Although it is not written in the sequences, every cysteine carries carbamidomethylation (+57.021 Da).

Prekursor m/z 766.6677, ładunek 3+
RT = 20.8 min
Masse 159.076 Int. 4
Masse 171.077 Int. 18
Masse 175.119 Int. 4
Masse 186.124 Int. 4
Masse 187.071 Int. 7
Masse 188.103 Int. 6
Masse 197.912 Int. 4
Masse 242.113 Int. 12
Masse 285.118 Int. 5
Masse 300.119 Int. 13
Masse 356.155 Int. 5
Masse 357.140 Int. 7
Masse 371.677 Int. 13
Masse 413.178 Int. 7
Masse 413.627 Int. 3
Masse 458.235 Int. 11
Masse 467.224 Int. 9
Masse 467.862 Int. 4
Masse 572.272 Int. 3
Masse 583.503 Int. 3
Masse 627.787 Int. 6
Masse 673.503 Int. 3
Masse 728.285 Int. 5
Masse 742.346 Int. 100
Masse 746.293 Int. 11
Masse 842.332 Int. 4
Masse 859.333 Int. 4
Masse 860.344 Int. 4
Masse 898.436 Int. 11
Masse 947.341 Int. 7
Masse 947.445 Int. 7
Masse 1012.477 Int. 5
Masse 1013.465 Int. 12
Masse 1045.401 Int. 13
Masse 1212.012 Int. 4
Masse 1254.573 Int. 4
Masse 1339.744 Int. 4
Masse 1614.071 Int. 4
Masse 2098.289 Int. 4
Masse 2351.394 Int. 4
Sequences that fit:
#1 GEDGKDGSP(ox)GEP(ox)GANGVP(ox)GNPGER [40%]
Neutral mass: 2296.981 Da
What each peak is: y1 at 175.119, y4 at 458.235, y5 at 572.272, y7 at 742.346, y7²⁺ at 371.677, y9 at 898.436, y10 at 1012.477, b2 at 187.071, b8 at 746.293, b9 at 859.333, b11 at 1045.401, b8-H2O at 728.285, a2 at 159.076, P(ox)G internal at 171.077, GK internal at 186.124, P(ox)GA internal at 242.113, P(ox)GN internal at 285.118, P(ox)GE internal at 300.119, P(ox)GAN internal at 356.155, GEP(ox)G internal at 357.140, P(ox)GANG internal at 413.178, b9 iso1 at 860.344

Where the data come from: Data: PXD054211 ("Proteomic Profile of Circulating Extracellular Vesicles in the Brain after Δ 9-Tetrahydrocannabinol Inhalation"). The sample was sourced from Rattus norvegicus. Sample conditions: strain: Wistar; material: cerebrospinal fluid extracellular vesicles; extract: size-exclusion EV isolation, RIPA lysis, tryptic digest. enzyme=trypsin. Spectra were acquired on Q Exactive HF-X.